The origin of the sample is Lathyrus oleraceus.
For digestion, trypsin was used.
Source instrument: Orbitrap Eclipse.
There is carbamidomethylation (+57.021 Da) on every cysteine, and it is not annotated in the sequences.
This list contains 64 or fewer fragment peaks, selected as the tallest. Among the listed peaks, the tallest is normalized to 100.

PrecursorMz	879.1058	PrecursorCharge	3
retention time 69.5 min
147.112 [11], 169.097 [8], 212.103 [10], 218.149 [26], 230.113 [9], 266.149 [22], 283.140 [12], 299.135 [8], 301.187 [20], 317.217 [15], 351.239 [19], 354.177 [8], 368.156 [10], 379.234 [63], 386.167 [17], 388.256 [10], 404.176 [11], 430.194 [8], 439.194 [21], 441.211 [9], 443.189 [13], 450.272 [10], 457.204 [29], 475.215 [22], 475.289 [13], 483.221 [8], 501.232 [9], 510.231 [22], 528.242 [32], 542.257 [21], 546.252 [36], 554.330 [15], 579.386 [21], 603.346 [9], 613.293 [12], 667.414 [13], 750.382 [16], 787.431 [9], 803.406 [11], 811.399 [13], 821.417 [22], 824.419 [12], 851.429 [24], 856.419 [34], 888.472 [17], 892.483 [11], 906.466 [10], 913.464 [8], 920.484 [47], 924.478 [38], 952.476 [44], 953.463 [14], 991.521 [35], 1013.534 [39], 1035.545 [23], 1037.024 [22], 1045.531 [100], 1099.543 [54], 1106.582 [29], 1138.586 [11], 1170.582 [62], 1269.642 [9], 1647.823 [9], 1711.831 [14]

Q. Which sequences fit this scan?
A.
1) AASSSAAPPALPGSSNVAFTTM[+15.9949]QSAVAK, probability 99%

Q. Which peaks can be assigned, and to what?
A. 147.112 is y1 | 218.149 is y2 | 317.217 is y3 | 388.256 is y4 | 475.289 is y5 | 603.346 is y6 | 750.382 is y7 | 851.429 is y8 | 952.476 is y9 | 1099.543 is y10 | 1170.582 is y11 | 1269.642 is y12 | 1711.831 is y17 | 856.419 is y17²⁺ | 1045.531 is y21²⁺ | 230.113 is b3 | 404.176 is b5 | 475.215 is b6 | 546.252 is b7 | 811.399 is b10 | 924.478 is b11 | 787.431 is y8-CH4SO | 888.472 is y9-CH4SO | 1035.545 is y10-CH4SO | 1106.582 is y11-CH4SO | 1647.823 is y17-CH4SO | 824.419 is y17-CH4SO²⁺ | 1013.534 is y21-CH4SO²⁺ | 1037.024 is y21-NH3²⁺ | 212.103 is b3-H2O | 299.135 is b4-H2O | 386.167 is b5-H2O | 457.204 is b6-H2O | 528.242 is b7-H2O | 906.466 is b11-H2O | 169.097 is internal AP | 266.149 is internal APP | 379.234 is internal PPAL | 443.189 is internal PGSSN | 542.257 is internal PGSSNV

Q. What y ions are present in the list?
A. y1, y2, y3, y4, y5, y6, y7, y8, y9, y10, y11, y12, y17 and y21.